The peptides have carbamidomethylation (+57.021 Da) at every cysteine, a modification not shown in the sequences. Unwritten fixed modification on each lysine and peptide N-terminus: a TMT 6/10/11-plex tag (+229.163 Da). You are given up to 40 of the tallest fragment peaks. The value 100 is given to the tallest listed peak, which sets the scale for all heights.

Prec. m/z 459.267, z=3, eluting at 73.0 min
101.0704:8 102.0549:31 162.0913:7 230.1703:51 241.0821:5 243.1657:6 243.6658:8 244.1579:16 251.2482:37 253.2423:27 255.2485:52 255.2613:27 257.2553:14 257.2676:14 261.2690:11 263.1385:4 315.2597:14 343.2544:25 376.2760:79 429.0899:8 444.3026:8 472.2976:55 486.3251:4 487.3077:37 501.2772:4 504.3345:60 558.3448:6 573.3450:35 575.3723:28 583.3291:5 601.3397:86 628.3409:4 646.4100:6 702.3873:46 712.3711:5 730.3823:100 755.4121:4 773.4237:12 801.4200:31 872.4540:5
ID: IEEEAAQK, probability 99%
PTMs: only the fixed ones | Formula: C54[13C]8H104N12[15N]2O20 | Explained intensity: 76% | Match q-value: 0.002 | Source protein: Myosin-9 (A0A3Q2DV74) | Residues: 1091-1098 | Species: Cyprinodon variegatus
Explained peaks:
101.0704,immonium Q
102.0549,immonium E
230.1703,intact tag
244.1579,y2-NH3²⁺
315.2597,a1
343.2544,b1
376.2760,y1
444.3026,a2
472.2976,b2
486.3251,y2-H2O
487.3077,y2-NH3
504.3345,y2
558.3448,y3-NH3
573.3450,a3
575.3723,y3
583.3291,b3-H2O
601.3397,b3
646.4100,y4
702.3873,a4
712.3711,b4-H2O
730.3823,b4
773.4237,a5
801.4200,b5
872.4540,b6

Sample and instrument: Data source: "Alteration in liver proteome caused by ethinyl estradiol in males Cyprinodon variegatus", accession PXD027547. The material is from Cyprinodon variegatus. Conditions of this sample: run type: fraction series; material: liver; sex: male; TMT mix: 5 ethinyl estradiol 100 ng/L pools and 5 solvent control (DMSO) pools; time: 7 days exposure. Digestion: trypsin. The measurements were made on LTQ Orbitrap Elite.